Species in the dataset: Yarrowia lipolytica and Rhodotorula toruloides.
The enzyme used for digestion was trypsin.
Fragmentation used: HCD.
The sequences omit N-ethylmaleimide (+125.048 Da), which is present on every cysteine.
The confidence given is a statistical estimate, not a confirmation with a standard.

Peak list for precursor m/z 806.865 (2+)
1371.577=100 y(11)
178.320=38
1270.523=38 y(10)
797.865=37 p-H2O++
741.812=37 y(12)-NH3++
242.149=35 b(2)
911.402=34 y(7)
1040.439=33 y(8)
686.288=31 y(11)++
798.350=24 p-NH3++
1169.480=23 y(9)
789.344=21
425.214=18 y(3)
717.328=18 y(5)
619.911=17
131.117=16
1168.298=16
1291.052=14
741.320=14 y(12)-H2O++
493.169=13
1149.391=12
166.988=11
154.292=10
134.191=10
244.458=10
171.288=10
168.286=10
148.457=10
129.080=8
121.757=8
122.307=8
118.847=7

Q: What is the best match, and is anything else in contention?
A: IQTTEEGHYESYR [firm, 99%]